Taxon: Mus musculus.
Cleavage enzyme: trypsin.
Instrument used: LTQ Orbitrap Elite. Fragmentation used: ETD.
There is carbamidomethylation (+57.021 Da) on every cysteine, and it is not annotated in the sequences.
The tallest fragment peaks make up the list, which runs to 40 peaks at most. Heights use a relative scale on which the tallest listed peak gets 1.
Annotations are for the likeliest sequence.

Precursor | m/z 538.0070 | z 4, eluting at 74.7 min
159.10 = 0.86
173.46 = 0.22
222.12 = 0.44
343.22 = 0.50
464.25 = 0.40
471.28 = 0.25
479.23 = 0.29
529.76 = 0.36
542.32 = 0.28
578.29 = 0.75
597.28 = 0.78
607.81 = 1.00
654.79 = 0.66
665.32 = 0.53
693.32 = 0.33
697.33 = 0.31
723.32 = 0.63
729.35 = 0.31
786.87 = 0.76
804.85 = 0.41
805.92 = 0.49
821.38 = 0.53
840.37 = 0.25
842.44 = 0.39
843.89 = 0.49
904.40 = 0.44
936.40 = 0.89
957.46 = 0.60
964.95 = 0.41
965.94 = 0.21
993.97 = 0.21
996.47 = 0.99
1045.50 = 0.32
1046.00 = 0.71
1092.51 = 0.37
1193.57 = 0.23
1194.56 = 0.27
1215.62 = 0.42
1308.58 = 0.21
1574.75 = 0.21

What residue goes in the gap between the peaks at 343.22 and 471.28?
Taking the difference yields 128.06, in agreement with glutamine (Q), residue mass 128.06.

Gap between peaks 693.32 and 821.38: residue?
The match is glutamine (Q): gap 128.06, residue mass 128.06.

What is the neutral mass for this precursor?
Subtract 1.00728 from the m/z and multiply the result by 4: 2147.999 Da.

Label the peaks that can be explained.
| m/z | ion |
|---|---|
| 159.10 | z1 |
| 222.12 | c2 |
| 343.22 | z3 |
| 464.25 | c4 |
| 471.28 | z4 |
| 479.23 | z8++ |
| 529.76 | z9++ |
| 542.32 | z5 |
| 578.29 | c5 |
| 597.28 | c10++ |
| 607.81 | z10++ |
| 654.79 | c11++ |
| 665.32 | z11++ |
| 693.32 | c6 |
| 723.32 | c12++ |
| 729.35 | z12++ |
| 786.87 | z13++ |
| 804.85 | c13++ |
| 821.38 | c7 |
| 840.37 | c14++ |
| 842.44 | z7 |
| 843.89 | z14++ |
| 904.40 | c15++ |
| 936.40 | c8 |
| 957.46 | z8 |
| 964.95 | z16++ |
| 996.47 | c17++ |
| 1092.51 | c9 |
| 1215.62 | z10+H |
| 1308.58 | c11 |

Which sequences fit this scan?
FGEINDQDRTDHYAQALR
Estimated probability: 0.99

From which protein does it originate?
Protein arginine N-methyltransferase 7 (Prmt7, Q922X9), residues 379 to 396.

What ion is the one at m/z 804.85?
The ion c13++ accounts for m/z 804.85: the first 13 residues (FGEINDQDRTDHY), charge 2+.

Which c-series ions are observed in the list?
c2, c4, c5, c6, c7, c8, c9, c10, c11, c12, c13, c14, c15 and c17.

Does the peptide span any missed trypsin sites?
missed=1; after R9.